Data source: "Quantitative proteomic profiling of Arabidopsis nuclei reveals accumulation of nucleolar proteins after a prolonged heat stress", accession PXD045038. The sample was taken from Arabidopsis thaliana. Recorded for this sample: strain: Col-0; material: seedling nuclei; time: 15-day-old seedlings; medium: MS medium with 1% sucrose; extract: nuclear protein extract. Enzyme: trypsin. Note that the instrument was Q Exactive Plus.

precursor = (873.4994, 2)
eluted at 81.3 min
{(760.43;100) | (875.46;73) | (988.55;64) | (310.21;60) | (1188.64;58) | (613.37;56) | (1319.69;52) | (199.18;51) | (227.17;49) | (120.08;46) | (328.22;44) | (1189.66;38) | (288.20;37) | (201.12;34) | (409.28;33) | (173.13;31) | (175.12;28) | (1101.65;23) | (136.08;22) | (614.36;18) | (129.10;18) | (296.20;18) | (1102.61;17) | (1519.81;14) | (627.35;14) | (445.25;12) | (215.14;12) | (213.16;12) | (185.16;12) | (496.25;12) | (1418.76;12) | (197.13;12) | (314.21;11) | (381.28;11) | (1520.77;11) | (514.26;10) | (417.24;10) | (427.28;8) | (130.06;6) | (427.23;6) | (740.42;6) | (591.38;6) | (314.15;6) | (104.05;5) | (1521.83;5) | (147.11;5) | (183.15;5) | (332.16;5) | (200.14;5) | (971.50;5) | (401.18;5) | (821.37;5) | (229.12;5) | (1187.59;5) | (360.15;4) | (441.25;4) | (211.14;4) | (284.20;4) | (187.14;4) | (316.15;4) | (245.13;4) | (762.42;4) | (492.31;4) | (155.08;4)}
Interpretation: ILTVMSLLDFPVEIR [0.99]
Precursor mass error: +2.6 ppm; Intensity explained: 77%; Cleavages seen: 12 of 14; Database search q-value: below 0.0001; Species: Arabidopsis thaliana; Stretches of unproven order: P11-V12
Peak annotations: Imm-M (104.05), Imm-F (120.08), int. TV-28 (173.13), y(1) (175.12), int. LT-28 (187.14), int. PV (197.13), a(2) (199.18), int. TV (201.12), int. LT (215.14), b(2) (227.17), int. LD (229.12), int. FP (245.13), y(2) (288.20), b(3)-18 (310.21), int. TVM-18 (314.15), int. LTV (314.21), b(3) (328.22), int. TVM (332.16), int. DFP (360.15), b(4)-18 (409.28), y(3) (417.24), b(4) (427.28), y(5) (613.37), b(6)-18 (627.35), b(7)-18 (740.42), y(6) (760.43), y(7) (875.46), y(8)-17 (971.50), y(8) (988.55), y(9) (1101.65), y(10) (1188.64), y(11) (1319.69), y(12) (1418.76), y(13) (1519.81)